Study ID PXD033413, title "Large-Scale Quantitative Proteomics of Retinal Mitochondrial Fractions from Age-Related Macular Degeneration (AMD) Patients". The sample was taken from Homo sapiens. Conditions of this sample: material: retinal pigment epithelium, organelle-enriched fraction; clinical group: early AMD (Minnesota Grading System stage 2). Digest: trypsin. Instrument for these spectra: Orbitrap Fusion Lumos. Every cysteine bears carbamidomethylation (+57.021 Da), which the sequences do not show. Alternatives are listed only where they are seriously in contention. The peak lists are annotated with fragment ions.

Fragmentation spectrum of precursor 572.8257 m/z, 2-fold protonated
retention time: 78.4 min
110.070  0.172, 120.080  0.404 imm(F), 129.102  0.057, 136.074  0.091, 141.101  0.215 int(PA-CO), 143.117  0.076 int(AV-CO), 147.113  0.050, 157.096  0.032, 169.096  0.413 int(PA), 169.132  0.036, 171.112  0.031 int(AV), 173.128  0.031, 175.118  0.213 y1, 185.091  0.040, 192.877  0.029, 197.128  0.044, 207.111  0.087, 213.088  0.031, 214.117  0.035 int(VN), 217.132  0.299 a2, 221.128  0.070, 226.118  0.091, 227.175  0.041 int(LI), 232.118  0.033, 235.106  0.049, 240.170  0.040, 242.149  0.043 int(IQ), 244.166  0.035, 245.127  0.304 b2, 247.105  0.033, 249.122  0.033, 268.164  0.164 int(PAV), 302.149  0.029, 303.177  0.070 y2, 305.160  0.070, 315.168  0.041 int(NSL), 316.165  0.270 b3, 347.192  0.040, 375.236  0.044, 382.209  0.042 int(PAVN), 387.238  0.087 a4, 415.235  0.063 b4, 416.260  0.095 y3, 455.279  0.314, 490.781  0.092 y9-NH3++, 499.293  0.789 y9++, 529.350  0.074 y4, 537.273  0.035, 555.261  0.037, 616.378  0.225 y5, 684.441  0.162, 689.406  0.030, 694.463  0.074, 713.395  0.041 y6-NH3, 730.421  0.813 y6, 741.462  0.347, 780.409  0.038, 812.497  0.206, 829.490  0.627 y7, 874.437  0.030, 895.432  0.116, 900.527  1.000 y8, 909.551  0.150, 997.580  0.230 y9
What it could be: {"FPAVNSLIQR": 0.99}
Modifications: none
Calculated monoisotopic mass: 1143.6400 Da
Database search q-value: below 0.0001
Source protein: Golgi SNAP receptor complex member 1 (GOSR1, O95249)
Protein's organism: Homo sapiens
Measured neutral mass: 1143.637 Da
Residues whose order the peaks leave open: none